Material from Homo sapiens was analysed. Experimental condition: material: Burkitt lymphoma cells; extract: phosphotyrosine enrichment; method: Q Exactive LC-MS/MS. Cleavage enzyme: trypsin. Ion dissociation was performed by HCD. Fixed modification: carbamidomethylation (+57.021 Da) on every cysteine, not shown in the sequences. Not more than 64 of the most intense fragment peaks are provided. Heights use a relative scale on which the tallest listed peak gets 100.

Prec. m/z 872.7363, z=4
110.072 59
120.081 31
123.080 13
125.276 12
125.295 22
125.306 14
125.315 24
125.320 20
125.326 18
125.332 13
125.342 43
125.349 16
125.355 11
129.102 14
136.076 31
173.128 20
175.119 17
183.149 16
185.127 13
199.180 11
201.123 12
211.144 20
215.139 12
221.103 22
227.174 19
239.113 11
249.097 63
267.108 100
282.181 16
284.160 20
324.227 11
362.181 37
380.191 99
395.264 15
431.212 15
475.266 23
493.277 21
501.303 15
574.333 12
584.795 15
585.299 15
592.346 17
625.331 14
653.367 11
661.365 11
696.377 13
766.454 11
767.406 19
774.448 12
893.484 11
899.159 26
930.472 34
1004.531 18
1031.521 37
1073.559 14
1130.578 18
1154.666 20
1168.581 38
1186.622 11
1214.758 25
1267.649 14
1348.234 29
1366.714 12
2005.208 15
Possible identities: {"EHLLVSIPLLINHLQAESIVVHTYAAHALER isolated at M+1": 0.90}
Elemental formula: C159H256N44O44
Protein: Exportin-2 (CSE1L, P55060)
Location: 498-528
Order not shown by the fragments: E1-H2, S6-I7, P8-L10, I11-H13, L14-I19, A26-E30
Peak annotations:
110.072 59 Imm-H
120.081 31 ?
123.080 13 ?
125.276 12 ?
125.295 22 ?
125.306 14 ?
125.315 24 ?
125.320 20 ?
125.326 18 ?
125.332 13 ?
125.342 43 ?
125.349 16 ?
125.355 11 ?
129.102 14 ?
136.076 31 Imm-Y
173.128 20 int SI-28
175.119 17 y1
183.149 16 int IP-28
185.127 13 int AL
199.180 11 int LL-28
201.123 12 int SI
211.144 20 int IP
215.139 12 ?
221.103 22 ?
227.174 19 int LL
239.113 11 a2
249.097 63 b2-18
267.108 100 b2
282.181 16 ?
284.160 20 ?
324.227 11 int IPL
362.181 37 b3-18
380.191 99 b3
395.264 15 ?
431.212 15 ?
475.266 23 b4-18
493.277 21 b4
501.303 15 ?
574.333 12 ?
584.795 15 y10^2+
585.299 15 y10^2+ iso1
592.346 17 b5
625.331 14 ?
653.367 11 ?
661.365 11 b6-18
696.377 13 y6
766.454 11 ?
767.406 19 y7
774.448 12 b7-18
893.484 11 ?
899.159 26 y24^3+
930.472 34 y8
1004.531 18 y18^2+
1031.521 37 y9
1073.559 14 ?
1130.578 18 ?
1154.666 20 ?
1168.581 38 y10
1186.622 11 y21^2+
1214.758 25 ?
1267.649 14 y11
1348.234 29 y24^2+
1366.714 12 y12
2005.208 15 ?